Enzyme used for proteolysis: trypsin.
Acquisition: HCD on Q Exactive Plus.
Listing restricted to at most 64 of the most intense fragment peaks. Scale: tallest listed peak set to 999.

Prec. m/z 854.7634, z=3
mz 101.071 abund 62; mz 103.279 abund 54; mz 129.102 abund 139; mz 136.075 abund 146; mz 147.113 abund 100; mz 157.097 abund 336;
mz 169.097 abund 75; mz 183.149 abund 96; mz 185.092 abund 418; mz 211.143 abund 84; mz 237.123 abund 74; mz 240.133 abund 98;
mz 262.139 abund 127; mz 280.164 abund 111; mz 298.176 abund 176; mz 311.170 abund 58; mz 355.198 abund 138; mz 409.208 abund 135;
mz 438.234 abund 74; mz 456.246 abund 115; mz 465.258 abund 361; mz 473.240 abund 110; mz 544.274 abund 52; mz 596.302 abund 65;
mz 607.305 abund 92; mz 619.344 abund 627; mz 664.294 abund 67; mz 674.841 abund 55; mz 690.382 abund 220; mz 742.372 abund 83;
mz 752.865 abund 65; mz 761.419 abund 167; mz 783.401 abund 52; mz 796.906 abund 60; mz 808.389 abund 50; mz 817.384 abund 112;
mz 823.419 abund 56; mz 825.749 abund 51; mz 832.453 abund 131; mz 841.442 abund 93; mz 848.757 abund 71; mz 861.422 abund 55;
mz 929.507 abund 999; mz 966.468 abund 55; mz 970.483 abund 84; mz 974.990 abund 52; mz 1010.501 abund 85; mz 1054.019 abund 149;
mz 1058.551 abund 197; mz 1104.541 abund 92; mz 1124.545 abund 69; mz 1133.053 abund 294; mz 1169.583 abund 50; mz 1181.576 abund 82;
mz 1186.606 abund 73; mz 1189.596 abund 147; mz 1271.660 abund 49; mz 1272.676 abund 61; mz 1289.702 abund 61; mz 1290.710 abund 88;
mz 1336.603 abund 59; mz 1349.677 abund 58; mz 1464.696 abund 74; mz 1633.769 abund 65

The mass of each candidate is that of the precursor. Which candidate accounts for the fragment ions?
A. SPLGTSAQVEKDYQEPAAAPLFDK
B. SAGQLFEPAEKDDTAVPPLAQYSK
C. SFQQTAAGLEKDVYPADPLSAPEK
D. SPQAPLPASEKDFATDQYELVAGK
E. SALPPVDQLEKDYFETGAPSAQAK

Answer: A

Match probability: 0.99
Peak annotations:
147.113 y1
262.139 y2
409.208 y3
619.344 y5
690.382 y6
761.419 y7
832.453 y8
929.507 y9
465.258 y9²⁺
1058.551 y10
1186.606 y11
1349.677 y12
1464.696 y13
796.906 y14²⁺
861.422 y15²⁺
974.990 y17²⁺
1010.501 y18²⁺
1054.019 y19²⁺
1104.541 y20²⁺
1133.053 y21²⁺
1189.596 y22²⁺
825.749 y23³⁺
185.092 b2
298.176 b3
355.198 b4
456.246 b5
742.372 b8
841.442 b9
970.483 b10
607.305 b12²⁺
752.865 b14²⁺
1633.769 b15
817.384 b15²⁺
129.102 y1-H2O
1169.583 y11-NH3
966.468 y17-NH3²⁺
1124.545 y21-NH3²⁺
280.164 b3-H2O
438.234 b5-H2O
596.302 b7-H2O
808.389 b15-H2O²⁺
157.097 a2
848.757 p-H2O³⁺
169.097 int PA
183.149 int PL-CO
211.143 int PL
240.133 int PAA
311.170 int PAAA
473.240 int PLFD
101.071 immonium Q
136.075 immonium Y